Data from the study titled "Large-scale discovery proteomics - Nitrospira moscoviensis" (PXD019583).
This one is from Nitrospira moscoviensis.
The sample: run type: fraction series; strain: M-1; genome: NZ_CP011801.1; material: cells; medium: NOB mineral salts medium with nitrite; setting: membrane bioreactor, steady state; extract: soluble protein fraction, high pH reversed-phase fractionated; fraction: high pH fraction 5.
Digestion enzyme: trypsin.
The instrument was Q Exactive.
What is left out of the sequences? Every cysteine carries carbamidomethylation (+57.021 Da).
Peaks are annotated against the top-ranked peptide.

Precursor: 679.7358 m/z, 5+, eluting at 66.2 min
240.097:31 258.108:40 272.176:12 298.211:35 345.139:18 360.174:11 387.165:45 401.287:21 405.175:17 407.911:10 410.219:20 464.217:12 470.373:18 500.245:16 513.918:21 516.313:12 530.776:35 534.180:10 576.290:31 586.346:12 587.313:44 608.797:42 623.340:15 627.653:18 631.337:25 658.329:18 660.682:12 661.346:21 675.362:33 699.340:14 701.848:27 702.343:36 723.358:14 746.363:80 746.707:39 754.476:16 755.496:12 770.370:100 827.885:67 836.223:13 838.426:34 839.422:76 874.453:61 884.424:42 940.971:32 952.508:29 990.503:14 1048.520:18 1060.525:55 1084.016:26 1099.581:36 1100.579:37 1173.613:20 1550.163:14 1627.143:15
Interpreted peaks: 345.139 = b4+ | 410.219 = y6++ | 513.918 = y13+++ | 608.797 = y10++ | 627.653 = y16+++ | 658.329 = y11++ | 660.682 = y17+++ | 701.848 = y12++ | 746.363 = y20+++ | 770.370 = y13++ | 827.885 = y14++ | 884.424 = y15++ | 940.971 = y16++ | 990.503 = y17++
Proposed peptide: TGADLSNKNAWAADVIIDHSVPGNENRPNYR
Probability correct: 0.90
Calculated mass: 3393.6450 Da
Precursor error: -0.7 ppm
Share of listed intensity explained: 32%
Bond coverage: 11 of 30
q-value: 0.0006
Protein: Plastocyanin-like domain-containing protein (NITMOv2_3660, A0A0K2GHG0)
Organism: Nitrospira moscoviensis
Order not fixed by the main ion series: T1-D4, L5-W11, A12-D14, P22-E25, N26-R31
Probable second peptide in the scan: EQFLYVICQR (2+), giving 258.108 = b2+ | 405.175 = b3+ | 576.290 = y4+ | 675.362 = y5+ | 838.426 = y6+